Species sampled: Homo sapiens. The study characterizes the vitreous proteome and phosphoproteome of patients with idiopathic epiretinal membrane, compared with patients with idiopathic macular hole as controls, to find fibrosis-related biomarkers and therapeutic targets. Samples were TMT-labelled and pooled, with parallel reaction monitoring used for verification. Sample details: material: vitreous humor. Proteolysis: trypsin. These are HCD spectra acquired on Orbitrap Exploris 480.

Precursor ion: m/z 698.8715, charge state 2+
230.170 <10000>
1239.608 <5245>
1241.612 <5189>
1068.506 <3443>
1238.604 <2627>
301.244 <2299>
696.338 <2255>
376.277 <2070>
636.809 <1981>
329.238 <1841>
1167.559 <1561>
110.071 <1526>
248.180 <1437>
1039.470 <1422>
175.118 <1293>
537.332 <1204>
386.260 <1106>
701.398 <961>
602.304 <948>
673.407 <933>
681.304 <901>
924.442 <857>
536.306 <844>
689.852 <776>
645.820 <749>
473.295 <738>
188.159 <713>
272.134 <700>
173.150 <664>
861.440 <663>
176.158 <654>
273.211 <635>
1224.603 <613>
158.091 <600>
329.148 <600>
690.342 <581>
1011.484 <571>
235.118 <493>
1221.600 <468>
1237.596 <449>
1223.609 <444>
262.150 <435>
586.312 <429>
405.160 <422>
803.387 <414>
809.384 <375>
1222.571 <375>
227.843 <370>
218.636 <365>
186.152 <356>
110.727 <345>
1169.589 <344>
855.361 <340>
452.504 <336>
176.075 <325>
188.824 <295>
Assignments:
y1: 376.277
y2: 536.306
y3: 696.338
y4: 924.442
y5: 1011.484
y6: 1068.506
b1: 329.238
b2: 386.260
b3: 473.295
b4: 701.398
b5: 861.440
a1: 301.244
a4: 673.407
precursor-H2O^2: 689.852
whole tag: 230.170
Assignment: [+229.1629]-VGSK[+100.0160]C[+57.0215]C[+57.0215]K[+229.1629] (fairly high, 90%)
Mods: a TMT 6/10/11-plex tag on the N-terminus, succinylation on K4, carbamidomethylation on C5, carbamidomethylation on C6 and a TMT 6/10/11-plex tag on K7
Molecular formula: C52[13C]8H103N13[15N]2O18S2
Precursor neutral mass: 1395.728 Da